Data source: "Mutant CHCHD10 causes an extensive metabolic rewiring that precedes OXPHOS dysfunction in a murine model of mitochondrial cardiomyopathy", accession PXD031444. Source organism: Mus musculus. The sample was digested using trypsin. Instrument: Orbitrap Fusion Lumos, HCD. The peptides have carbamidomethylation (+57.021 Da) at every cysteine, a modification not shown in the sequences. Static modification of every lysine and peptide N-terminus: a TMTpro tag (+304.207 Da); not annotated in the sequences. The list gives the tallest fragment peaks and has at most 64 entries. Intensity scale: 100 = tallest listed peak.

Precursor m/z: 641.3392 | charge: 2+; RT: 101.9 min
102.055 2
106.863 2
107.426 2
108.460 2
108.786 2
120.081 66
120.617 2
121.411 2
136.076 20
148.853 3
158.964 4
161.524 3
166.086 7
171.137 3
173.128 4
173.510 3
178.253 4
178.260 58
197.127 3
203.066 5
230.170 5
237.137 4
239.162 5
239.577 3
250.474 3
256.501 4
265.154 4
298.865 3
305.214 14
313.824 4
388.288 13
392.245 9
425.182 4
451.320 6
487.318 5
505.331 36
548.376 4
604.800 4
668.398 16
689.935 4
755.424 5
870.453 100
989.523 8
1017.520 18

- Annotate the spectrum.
  870.45 b5; 120.08 immonium F; 505.33 b2; 136.08 immonium Y; 1017.52 b6; 668.40 b3; 305.21 intact tag; 392.25 b1; 989.52 a6; 166.09 y1; 203.07 internal-SD; 487.32 b2-H2O; 755.42 b4; 265.15 y2

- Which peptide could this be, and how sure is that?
  SIYSDFVF (secure)

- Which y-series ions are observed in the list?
  y1 and y2.

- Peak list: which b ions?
  b1, b2, b3, b4, b5 and b6.